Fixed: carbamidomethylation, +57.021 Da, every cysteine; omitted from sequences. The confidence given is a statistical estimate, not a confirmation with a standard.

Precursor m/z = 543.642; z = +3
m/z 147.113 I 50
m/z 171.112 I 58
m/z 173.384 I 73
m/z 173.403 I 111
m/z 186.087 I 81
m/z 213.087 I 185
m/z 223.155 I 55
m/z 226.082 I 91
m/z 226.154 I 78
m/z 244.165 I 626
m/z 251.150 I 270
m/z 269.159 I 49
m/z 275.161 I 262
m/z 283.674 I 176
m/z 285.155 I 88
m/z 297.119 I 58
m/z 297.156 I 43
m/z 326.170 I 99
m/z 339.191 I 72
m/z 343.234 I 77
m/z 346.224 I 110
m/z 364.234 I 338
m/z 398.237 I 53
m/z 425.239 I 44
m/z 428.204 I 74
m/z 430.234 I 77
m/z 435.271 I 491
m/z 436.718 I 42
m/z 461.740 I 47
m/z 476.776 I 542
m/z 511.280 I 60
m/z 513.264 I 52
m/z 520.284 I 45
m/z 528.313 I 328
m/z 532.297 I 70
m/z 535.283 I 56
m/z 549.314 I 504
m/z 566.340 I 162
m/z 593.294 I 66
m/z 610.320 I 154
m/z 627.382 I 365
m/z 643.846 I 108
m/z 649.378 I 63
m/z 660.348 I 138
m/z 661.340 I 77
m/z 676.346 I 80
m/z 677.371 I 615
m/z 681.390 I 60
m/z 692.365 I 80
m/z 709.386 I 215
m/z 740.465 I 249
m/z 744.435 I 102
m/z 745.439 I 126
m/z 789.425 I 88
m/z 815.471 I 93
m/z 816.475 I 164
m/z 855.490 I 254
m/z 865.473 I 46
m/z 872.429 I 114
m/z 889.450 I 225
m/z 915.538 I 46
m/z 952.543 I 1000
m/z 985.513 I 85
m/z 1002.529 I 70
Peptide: HLLANQPDLVNAVPK
How sure: confident, 99%
PTMs: none
Formula: C73H121N21O21
Matched intensity: 76%
Backbone bonds with an ion: 12 of 14
Species: Ferrimicrobium acidiphilum
Measured neutral mass: 1627.904 Da
Fragment matches:
m/z 147.113 I 50 y1
m/z 171.112 I 58 internal AV
m/z 173.384 I 73 none
m/z 173.403 I 111 none
m/z 186.087 I 81 internal AN
m/z 213.087 I 185 internal PD
m/z 223.155 I 55 a2
m/z 226.082 I 91 none
m/z 226.154 I 78 y2-H2O
m/z 244.165 I 626 y2
m/z 251.150 I 270 b2
m/z 269.159 I 49 none
m/z 275.161 I 262 b5^2+
m/z 283.674 I 176 none
m/z 285.155 I 88 internal VNA
m/z 297.119 I 58 none
m/z 297.156 I 43 none
m/z 326.170 I 99 internal PDL
m/z 339.191 I 72 b6^2+
m/z 343.234 I 77 y3
m/z 346.224 I 110 b3-H2O
m/z 364.234 I 338 b3
m/z 398.237 I 53 internal LVNA
m/z 425.239 I 44 internal PDLV
m/z 428.204 I 74 none
m/z 430.234 I 77 none
m/z 435.271 I 491 b4
m/z 436.718 I 42 b8-NH3^2+
m/z 461.740 I 47 none
m/z 476.776 I 542 y9^2+
m/z 511.280 I 60 none
m/z 513.264 I 52 none
m/z 520.284 I 45 none
m/z 528.313 I 328 y5
m/z 532.297 I 70 none
m/z 535.283 I 56 none
m/z 549.314 I 504 b5
m/z 566.340 I 162 none
m/z 593.294 I 66 none
m/z 610.320 I 154 internal PDLVNA
m/z 627.382 I 365 y6
m/z 643.846 I 108 b12^2+
m/z 649.378 I 63 a6
m/z 660.348 I 138 b6-NH3
m/z 661.340 I 77 none
m/z 676.346 I 80 none
m/z 677.371 I 615 b6
m/z 681.390 I 60 none
m/z 692.365 I 80 none
m/z 709.386 I 215 none
m/z 740.465 I 249 y7
m/z 744.435 I 102 none
m/z 745.439 I 126 none
m/z 789.425 I 88 none
m/z 815.471 I 93 none
m/z 816.475 I 164 none
m/z 855.490 I 254 y8
m/z 865.473 I 46 none
m/z 872.429 I 114 b8-NH3
m/z 889.450 I 225 b8
m/z 915.538 I 46 none
m/z 952.543 I 1000 y9
m/z 985.513 I 85 b9-NH3
m/z 1002.529 I 70 b9

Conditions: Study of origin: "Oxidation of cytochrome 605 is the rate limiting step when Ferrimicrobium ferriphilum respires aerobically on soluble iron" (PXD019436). Species of origin: Ferrimicrobium acidiphilum DSM 19497. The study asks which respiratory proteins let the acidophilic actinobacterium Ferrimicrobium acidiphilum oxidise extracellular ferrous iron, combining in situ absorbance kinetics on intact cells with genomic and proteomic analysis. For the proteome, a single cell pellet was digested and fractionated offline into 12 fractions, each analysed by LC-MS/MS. Sample details: run type: fraction series; strain: DSM 19497; material: cells; fraction: basic reverse phase fraction 11. Digest: trypsin. MS instrument: Orbitrap Fusion | fragmentation: HCD.